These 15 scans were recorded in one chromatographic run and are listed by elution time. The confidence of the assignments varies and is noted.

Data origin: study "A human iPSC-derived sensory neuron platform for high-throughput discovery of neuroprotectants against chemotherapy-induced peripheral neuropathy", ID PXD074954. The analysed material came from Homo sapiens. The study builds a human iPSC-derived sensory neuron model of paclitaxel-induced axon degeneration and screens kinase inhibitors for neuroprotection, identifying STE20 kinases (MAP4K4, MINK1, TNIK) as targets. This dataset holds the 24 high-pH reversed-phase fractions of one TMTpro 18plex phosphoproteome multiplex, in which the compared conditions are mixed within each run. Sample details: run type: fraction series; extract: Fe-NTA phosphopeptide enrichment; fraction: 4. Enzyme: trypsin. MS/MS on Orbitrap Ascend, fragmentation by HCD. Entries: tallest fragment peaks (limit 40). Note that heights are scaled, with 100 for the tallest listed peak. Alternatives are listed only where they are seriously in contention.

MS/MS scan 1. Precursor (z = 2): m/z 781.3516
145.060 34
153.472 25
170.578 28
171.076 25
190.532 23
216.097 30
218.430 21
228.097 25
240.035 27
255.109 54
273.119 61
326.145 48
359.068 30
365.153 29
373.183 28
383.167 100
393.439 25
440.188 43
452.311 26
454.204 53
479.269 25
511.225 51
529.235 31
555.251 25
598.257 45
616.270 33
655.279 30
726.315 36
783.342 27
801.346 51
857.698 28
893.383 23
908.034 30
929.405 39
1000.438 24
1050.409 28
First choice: unidentified

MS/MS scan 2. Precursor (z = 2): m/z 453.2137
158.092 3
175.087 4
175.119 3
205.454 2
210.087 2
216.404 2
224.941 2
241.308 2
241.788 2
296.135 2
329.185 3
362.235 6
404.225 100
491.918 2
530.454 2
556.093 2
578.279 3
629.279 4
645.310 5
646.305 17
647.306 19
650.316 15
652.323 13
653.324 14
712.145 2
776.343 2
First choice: none found

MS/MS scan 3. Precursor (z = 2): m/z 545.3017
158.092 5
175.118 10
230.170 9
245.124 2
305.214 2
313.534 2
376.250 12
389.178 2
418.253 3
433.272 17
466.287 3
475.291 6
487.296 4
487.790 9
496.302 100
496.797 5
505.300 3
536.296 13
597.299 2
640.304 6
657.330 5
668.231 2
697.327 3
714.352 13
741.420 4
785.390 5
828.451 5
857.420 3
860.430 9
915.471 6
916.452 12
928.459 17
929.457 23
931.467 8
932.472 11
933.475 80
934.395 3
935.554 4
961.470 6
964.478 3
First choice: (+304.21)-AGPPGGSSR
Match probability: 90%
Order taken from the database: P3-G6
Matched peaks: 158.092 y1-17, 175.118 y1, 245.124 y2-17, 305.214 intact tag, 376.250 b1, 389.178 y4-17, 433.272 b2, 536.296 p-18(2+), 640.304 y7-17, 657.330 y7, 697.327 y8-17, 714.352 y8, 741.420 b6, 828.451 b7

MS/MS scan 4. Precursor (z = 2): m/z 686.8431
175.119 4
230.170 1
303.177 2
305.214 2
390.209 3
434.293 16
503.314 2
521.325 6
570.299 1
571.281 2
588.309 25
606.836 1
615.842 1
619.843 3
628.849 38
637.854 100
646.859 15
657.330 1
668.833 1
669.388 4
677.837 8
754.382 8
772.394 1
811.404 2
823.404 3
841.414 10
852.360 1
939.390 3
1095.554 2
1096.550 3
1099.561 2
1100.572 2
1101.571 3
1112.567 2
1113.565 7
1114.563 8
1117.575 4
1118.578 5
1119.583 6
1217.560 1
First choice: (+304.21)-AELS(+79.97)EGQVR
Match probability: 50%
Competing matches: other (confidence 50%)
Matched peaks: 175.119 y1, 305.214 intact tag, 570.299 y5-18, 571.281 y5-17, 588.309 y5, 637.854 p-98(2+), 657.330 y6-98, 677.837 p-18(2+), 1100.572 b8-98

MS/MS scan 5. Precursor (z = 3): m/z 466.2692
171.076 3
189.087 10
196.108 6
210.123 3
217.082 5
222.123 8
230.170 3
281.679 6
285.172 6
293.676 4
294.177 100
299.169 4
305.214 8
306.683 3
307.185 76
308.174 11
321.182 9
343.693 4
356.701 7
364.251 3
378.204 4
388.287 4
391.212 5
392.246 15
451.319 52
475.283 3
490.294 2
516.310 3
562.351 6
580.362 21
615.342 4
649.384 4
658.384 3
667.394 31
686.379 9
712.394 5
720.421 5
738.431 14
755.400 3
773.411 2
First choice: not identified

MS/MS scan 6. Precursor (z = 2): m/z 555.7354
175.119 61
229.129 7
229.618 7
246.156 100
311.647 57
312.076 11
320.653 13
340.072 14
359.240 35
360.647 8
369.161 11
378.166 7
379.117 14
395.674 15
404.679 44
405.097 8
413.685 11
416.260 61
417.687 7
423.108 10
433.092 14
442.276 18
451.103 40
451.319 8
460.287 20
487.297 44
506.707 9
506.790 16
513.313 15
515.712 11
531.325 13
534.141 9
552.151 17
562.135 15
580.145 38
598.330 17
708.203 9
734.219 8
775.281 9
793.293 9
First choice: not identified

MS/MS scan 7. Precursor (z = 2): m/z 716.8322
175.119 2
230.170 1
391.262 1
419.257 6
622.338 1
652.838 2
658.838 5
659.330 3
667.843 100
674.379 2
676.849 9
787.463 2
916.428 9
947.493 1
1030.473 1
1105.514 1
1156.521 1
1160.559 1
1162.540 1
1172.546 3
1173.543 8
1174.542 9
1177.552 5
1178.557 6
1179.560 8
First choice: (+304.21)-NPSALC(+57.02)S(+79.97)GSR
Match probability: 50%
Competing matches: (+304.21)-NPSALC(+57.02)SGS(+79.97)R (confidence 50%)
These differ only in where the modification sits.
Matched peaks (first sequence): 175.119 y1, 391.262 a1, 419.257 b1, 667.843 p-98(2+), 674.379 b4, 787.463 b5, 916.428 y9-98, 947.493 b6, 1160.559 b9-98

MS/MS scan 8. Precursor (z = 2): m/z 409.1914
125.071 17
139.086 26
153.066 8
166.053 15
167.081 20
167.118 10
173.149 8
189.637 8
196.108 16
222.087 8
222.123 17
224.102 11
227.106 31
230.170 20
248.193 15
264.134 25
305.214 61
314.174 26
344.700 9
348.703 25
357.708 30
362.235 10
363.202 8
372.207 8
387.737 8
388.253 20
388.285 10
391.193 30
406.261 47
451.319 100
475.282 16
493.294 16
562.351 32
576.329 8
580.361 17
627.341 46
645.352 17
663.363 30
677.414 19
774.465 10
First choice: not identified

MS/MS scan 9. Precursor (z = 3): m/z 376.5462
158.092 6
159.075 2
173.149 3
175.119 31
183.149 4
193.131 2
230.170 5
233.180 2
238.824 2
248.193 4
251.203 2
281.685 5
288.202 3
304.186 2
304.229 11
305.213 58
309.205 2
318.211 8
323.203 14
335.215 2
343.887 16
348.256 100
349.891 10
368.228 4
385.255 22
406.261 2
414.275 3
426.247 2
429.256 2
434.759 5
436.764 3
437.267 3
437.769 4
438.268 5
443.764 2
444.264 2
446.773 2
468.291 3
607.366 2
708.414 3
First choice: unknown

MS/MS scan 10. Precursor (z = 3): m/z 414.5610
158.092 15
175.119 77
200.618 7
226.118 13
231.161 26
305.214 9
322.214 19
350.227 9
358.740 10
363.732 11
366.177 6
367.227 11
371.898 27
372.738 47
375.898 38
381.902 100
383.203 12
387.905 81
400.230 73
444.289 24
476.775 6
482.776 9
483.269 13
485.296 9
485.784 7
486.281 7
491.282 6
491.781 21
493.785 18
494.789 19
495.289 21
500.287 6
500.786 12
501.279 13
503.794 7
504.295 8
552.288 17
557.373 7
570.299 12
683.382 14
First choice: (+304.21)-RLS(+79.97)TPQR
Match probability: 75%
Competing matches: (+304.21)-RLST(+79.97)PQR (confidence 15%)
These differ only in where the modification sits.
Matched peaks (first sequence): 158.092 y1-17, 175.119 y1, 200.618 y3(2+), 226.118 internal PQ, 231.161 b1(2+), 305.214 intact tag, 322.214 b3-98(2+), 372.738 b4-98(2+), 381.902 p-98(3+), 383.203 y3-17, 400.230 y3, 483.269 y4-18, 485.296 b6-98(2+), 501.279 y4, 557.373 b2-17, 570.299 y5-98, 683.382 y6-98

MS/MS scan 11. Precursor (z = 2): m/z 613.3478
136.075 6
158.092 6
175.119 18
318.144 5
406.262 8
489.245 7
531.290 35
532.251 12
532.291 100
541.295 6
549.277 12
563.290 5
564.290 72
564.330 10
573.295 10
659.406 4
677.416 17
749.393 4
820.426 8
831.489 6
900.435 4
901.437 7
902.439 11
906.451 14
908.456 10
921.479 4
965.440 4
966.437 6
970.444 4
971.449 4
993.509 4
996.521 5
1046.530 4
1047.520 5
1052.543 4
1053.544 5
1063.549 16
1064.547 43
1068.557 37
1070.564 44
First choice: (+304.21)-TASLPGYGR
Match probability: 95%
Order taken from the database: P5-G6, Y7-G8
Matched peaks: 136.075 Imm-Y, 158.092 y1-17, 175.119 y1, 406.262 b1, 532.251 y5-17, 549.277 y5, 564.330 b3, 659.406 b4-18, 677.416 b4, 749.393 y7, 820.426 y8, 831.489 b6

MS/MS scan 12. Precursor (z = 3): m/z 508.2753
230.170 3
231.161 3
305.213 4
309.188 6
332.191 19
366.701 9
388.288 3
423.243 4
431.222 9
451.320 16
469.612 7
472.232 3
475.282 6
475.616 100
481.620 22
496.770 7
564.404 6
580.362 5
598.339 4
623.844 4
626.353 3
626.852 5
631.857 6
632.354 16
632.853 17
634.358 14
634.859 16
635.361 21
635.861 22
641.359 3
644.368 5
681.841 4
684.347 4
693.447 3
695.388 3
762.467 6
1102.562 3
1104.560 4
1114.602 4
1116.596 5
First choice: (+304.21)-RSDS(+79.97)ELK(+304.21)
Match probability: 80%
Competing matches: other (confidence 20%)
Matched peaks: 231.161 b1(2+), 305.213 intact tag, 332.191 b3(2+), 366.701 b4-98(2+), 431.222 b5-98(2+), 451.320 y1, 475.616 p-98(3+), 564.404 y2, 693.447 y3, 762.467 y4-98

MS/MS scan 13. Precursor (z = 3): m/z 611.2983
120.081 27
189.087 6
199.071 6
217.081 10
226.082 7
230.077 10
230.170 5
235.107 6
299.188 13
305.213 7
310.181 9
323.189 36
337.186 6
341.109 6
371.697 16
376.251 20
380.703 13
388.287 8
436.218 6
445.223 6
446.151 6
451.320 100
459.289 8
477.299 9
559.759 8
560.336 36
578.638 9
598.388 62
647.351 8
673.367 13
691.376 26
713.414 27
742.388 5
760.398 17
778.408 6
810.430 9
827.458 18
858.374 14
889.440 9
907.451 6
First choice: (+304.21)-ATT(+79.97)MSENDFK(+304.21)
Match probability: 90%
Order taken from the database: T3-E6
Matched peaks: 120.081 Imm-F, 189.087 internal SE-28, 199.071 internal SE-18, 217.081 internal SE, 230.077 internal ND, 305.213 intact tag, 376.251 b1, 446.151 internal SEND, 451.320 y1, 459.289 b2-18, 477.299 b2, 560.336 b3-98, 578.638 p-98(3+), 598.388 y2, 691.376 b4-98, 713.414 y3, 778.408 b5-98, 810.430 y4-17, 827.458 y4, 858.374 b5-18, 907.451 b6-98

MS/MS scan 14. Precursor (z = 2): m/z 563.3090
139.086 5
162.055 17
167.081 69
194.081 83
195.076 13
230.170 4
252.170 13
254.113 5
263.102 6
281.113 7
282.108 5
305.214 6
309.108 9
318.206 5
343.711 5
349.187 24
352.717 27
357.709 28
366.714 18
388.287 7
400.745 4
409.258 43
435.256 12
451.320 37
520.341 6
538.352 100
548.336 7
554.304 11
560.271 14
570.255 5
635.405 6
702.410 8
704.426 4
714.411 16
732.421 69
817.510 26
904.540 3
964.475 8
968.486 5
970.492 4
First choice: (+42.01)-M(+15.99)STLPSK(+304.21)
Match probability: 25%
Competing matches: other (confidence 75%)
Matched peaks: 305.214 intact tag, 451.320 y1, 520.341 y2-18, 538.352 y2, 554.304 p-18(2+), 570.255 b5-18, 635.405 y3

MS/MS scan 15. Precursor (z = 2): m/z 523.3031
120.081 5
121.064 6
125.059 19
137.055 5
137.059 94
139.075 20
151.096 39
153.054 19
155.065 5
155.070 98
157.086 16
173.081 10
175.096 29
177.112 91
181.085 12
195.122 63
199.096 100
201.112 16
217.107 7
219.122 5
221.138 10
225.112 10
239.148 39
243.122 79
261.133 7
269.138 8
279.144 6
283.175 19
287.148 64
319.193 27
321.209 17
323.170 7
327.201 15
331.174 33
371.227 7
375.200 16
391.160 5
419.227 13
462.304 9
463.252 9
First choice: no peptide assigned